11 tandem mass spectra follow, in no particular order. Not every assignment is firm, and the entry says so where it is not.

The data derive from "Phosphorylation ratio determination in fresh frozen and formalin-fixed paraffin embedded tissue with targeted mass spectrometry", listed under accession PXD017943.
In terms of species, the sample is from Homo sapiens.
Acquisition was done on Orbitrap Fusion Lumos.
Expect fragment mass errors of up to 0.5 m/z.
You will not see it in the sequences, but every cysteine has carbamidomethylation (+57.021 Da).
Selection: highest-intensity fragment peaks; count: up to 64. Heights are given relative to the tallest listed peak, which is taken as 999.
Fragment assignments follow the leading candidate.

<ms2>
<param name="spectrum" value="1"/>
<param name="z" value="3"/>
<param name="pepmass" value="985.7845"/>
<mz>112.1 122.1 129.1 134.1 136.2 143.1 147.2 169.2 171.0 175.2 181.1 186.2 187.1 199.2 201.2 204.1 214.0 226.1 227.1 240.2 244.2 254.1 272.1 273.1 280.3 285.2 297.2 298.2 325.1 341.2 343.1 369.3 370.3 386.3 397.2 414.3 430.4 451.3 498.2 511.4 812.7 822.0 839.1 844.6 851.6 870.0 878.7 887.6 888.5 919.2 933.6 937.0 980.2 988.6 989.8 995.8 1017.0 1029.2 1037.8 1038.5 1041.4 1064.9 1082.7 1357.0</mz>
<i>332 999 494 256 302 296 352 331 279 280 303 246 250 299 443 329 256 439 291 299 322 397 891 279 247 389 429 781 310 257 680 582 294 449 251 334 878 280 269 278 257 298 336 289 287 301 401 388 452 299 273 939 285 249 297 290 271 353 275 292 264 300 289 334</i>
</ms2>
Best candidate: none found

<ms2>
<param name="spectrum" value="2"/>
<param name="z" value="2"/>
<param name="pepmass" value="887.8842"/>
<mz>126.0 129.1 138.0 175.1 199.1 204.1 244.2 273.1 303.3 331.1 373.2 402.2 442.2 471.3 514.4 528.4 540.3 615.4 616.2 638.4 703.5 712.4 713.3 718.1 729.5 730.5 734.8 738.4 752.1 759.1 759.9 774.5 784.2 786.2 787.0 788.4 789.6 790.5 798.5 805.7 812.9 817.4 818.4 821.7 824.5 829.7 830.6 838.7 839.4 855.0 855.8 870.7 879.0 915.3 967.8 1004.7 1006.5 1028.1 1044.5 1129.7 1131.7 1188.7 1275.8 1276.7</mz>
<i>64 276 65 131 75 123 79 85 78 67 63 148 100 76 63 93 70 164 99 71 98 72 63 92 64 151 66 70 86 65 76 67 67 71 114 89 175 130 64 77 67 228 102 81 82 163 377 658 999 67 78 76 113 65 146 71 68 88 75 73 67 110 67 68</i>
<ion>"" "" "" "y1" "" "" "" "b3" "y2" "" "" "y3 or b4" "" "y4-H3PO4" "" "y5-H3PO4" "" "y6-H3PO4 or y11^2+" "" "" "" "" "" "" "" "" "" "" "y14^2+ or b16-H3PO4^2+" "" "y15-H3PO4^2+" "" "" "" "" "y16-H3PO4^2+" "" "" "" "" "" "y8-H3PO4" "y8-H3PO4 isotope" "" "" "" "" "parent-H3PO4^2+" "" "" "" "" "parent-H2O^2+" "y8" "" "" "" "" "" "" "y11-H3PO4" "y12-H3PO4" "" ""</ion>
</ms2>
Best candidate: TGNESGSNLSDSGS[+79.9663]VKR 90% or TGNESGSNLSDS[+79.9663]GSVKR 10%
These differ only in where the modification sits.
Taxon: Homo sapiens

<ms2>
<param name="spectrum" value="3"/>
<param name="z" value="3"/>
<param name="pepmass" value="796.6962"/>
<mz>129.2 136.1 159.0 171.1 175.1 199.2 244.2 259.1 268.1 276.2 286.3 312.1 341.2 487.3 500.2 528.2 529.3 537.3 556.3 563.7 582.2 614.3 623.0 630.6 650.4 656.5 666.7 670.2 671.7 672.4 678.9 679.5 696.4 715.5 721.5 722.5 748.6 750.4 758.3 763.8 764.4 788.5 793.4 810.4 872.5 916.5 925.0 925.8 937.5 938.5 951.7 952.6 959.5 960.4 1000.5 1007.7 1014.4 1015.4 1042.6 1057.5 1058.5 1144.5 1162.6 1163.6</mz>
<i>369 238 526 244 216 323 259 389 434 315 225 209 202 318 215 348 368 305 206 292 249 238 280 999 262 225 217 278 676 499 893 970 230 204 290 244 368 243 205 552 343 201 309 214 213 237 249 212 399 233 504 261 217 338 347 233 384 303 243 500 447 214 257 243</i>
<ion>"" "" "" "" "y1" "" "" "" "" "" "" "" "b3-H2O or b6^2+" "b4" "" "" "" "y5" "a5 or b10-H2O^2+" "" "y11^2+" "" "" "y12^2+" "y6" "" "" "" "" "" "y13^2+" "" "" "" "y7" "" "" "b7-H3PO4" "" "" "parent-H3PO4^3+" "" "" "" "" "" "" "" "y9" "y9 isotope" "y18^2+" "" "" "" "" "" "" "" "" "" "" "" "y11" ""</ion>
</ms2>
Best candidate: DKDQPPS[+79.9663]PSPPPQSEALSSTSR 90% or DKDQPPSPS[+79.9663]PPPQSEALSSTSR 10%
These differ only in where the modification sits.
Taxon: Homo sapiens

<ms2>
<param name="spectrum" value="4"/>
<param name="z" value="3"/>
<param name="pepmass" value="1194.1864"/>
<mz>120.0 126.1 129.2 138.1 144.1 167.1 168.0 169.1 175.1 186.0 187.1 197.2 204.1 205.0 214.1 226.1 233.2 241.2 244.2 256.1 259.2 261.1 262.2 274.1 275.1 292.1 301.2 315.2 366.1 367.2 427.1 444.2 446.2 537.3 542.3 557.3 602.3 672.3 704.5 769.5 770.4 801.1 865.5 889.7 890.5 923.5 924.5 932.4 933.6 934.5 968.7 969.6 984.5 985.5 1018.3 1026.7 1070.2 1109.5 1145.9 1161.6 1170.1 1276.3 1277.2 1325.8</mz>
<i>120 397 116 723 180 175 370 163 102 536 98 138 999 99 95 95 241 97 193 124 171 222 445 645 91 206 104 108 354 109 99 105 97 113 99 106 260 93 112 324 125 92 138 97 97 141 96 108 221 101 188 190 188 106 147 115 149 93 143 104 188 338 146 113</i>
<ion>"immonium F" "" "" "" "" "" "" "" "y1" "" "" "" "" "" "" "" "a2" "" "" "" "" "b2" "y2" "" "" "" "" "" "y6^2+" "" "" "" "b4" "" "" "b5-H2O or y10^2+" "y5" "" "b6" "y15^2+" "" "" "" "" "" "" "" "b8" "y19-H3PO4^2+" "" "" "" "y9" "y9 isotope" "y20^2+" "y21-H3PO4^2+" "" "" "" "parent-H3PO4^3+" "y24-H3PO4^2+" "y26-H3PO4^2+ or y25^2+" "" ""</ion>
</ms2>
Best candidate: LFGQEELDPDSLSDASGS[+79.9663]DGGRGPEPGVEPQDSR 65% or LFGQEELDPDSLSDAS[+79.9663]GSDGGRGPEPGVEPQDSR 30%
These differ only in where the modification sits.
Taxon: Homo sapiens

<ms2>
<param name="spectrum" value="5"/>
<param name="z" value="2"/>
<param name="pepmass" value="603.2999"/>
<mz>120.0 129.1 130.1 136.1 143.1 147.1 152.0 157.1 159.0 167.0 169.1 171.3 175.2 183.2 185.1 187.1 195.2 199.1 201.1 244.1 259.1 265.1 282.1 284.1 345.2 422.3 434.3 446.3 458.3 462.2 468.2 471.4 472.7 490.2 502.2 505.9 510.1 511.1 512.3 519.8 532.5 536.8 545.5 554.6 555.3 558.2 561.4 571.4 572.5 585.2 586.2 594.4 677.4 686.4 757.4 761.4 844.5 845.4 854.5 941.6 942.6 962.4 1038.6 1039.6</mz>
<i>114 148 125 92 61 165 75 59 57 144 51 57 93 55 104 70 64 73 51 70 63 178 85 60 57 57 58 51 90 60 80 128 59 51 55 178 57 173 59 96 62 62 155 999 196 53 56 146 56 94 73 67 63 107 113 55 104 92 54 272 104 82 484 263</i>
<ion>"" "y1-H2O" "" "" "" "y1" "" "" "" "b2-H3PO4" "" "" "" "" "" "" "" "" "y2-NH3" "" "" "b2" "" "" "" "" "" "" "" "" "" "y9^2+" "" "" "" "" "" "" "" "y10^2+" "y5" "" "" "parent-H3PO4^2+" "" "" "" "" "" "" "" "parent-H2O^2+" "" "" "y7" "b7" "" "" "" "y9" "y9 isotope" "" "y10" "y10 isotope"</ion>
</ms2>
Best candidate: S[+79.9663]PAIQPSNLAK 99%

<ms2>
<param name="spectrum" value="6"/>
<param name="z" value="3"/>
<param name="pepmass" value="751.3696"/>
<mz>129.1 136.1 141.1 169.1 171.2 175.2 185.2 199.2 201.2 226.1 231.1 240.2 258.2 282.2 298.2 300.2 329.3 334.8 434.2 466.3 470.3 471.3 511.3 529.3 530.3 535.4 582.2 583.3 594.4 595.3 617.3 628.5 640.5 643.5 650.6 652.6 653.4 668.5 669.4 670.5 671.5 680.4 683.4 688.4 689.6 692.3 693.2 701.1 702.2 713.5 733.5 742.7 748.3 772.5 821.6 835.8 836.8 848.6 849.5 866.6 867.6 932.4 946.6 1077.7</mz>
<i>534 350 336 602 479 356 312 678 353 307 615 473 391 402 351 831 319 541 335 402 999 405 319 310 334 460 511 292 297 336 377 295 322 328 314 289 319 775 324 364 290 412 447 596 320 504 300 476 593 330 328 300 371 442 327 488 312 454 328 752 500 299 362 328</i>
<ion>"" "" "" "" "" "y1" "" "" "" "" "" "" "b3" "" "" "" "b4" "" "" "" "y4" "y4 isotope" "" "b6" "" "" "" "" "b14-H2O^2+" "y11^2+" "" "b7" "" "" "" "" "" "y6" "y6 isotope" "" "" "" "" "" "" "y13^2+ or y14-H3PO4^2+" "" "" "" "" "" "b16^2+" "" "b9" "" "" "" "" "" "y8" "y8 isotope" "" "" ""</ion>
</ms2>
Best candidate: GSLAEAVGSPPPAAT[+79.9663]PTPTPPTR 40% or GSLAEAVGSPPPAATPTPT[+79.9663]PPTR 30% or GSLAEAVGSPPPAATPT[+79.9663]PTPPTR 20%
These differ only in where the modification sits.
Taxon: Homo sapiens

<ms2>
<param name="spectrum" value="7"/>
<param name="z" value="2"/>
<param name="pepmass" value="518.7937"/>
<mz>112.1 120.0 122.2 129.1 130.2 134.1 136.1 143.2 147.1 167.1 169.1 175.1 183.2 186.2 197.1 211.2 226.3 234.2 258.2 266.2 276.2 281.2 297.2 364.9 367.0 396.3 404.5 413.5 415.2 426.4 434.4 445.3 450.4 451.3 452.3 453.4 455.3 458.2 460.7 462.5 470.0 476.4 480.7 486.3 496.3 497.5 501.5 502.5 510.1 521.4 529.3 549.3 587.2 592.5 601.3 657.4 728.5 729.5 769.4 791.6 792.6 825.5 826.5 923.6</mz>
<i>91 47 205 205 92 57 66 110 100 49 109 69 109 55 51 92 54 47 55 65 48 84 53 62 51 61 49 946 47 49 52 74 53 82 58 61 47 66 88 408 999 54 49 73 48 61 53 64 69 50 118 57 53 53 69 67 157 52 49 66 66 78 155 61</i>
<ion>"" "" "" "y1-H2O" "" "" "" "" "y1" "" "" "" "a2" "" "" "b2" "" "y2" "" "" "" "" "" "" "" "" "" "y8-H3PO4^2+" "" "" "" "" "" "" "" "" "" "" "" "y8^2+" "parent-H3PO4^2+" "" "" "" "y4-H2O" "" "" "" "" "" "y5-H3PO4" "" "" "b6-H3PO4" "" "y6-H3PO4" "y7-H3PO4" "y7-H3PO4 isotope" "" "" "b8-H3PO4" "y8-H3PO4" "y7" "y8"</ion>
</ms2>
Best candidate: LPAKLS[+79.9663]ISK 75% or LPAKLSIS[+79.9663]K 25%
These differ only in where the modification sits.
Taxon: Homo sapiens

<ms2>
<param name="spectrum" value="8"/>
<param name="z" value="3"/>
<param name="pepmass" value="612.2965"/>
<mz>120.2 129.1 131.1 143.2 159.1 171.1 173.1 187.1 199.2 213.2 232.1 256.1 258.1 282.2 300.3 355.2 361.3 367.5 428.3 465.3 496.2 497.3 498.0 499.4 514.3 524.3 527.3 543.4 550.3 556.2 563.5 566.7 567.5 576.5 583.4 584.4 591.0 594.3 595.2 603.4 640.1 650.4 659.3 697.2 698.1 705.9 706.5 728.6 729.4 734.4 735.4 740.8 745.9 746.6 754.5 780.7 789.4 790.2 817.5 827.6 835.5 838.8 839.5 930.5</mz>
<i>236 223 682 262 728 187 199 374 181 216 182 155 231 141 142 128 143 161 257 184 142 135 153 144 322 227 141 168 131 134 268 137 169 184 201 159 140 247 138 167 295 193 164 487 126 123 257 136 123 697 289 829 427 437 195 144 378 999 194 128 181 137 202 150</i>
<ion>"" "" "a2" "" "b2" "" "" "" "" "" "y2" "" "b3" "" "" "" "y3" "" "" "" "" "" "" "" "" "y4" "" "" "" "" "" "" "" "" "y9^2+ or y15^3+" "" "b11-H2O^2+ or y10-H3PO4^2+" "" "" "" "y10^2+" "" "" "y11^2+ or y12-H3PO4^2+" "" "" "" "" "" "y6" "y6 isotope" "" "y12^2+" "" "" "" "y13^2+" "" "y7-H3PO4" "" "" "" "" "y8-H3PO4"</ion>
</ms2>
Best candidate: SAVSPDLHIT[+79.9663]PIYEGR 98%
Taxon: Homo sapiens

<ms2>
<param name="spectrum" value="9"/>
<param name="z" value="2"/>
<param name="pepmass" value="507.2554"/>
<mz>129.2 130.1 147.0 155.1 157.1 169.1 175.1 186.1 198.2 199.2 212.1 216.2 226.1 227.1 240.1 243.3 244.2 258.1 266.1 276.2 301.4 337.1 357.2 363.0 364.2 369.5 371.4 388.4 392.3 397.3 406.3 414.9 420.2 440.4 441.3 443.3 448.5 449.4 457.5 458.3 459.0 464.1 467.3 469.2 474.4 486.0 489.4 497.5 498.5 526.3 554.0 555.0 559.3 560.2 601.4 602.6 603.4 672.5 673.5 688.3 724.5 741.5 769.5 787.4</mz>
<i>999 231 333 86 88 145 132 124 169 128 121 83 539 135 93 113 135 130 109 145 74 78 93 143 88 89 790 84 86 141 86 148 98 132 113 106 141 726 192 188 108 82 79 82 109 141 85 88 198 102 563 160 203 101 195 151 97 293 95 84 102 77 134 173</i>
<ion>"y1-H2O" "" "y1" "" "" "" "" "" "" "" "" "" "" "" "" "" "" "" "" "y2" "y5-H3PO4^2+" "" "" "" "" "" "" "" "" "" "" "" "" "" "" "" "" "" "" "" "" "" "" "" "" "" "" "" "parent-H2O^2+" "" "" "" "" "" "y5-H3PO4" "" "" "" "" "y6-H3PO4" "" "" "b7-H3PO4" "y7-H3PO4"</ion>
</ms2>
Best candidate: KVSNKT[+79.9663]EK 85% or KVS[+79.9663]NKTEK 10%
These differ only in where the modification sits.
Taxon: Homo sapiens

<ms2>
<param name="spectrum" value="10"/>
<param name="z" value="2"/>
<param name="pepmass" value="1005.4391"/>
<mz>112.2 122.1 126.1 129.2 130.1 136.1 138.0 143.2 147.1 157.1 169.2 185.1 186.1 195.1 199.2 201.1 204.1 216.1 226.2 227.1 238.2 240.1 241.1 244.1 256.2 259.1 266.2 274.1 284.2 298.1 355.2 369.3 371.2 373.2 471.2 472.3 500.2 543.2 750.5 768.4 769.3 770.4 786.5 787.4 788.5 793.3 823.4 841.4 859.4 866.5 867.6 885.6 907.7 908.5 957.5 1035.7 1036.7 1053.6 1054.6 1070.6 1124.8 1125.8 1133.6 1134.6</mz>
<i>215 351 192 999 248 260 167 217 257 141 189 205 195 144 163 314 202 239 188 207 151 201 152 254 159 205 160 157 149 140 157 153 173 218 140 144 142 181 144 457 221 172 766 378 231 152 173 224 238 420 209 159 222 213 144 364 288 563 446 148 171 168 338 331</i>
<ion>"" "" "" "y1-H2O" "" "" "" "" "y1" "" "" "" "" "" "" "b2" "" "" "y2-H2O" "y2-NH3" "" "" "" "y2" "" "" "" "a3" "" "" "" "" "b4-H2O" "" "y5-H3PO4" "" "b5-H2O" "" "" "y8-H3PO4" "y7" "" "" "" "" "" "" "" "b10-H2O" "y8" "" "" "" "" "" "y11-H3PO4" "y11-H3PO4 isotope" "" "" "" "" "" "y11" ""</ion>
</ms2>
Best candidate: AETSEGSGSAPAVPEASAS[+79.9663]PK 50% or AETSEGSGSAPAVPEAS[+79.9663]ASPK 25% or AETSEGSGS[+79.9663]APAVPEASASPK 10% or another sequence or form 15%
These differ only in where the modification sits.
Taxon: Homo sapiens

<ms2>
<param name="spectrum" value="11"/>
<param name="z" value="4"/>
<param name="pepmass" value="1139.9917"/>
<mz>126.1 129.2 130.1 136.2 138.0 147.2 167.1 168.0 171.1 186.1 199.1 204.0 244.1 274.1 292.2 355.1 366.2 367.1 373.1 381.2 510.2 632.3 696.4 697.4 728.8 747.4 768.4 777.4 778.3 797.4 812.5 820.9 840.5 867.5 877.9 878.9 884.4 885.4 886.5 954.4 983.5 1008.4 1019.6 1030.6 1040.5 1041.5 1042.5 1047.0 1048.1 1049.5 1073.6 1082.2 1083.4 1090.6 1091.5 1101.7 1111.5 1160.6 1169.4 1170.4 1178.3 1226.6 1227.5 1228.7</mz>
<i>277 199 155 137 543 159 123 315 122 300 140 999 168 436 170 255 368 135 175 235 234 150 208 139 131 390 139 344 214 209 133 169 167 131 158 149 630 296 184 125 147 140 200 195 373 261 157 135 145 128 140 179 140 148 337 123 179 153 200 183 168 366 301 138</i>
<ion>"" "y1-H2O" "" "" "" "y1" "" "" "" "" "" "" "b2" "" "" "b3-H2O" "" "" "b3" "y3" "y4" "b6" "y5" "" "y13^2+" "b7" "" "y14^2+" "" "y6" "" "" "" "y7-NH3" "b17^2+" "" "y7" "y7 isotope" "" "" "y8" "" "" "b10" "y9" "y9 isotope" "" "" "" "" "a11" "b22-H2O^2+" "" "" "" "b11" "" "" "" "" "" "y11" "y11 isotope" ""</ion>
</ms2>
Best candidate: DKETGTDGILAGSQEHDPGQGSSS[+79.9663]PEQAGSPTEGEGVSTWESFK 35% or DKETGTDGILAGSQEHDPGQGSSSPEQAGS[+79.9663]PTEGEGVSTWESFK 35% or DKETGTDGILAGSQEHDPGQGSS[+79.9663]SPEQAGSPTEGEGVSTWESFK 10% or DKETGTDGILAGSQEHDPGQGS[+79.9663]SSPEQAGSPTEGEGVSTWESFK 10%
These differ only in where the modification sits.
Taxon: Homo sapiens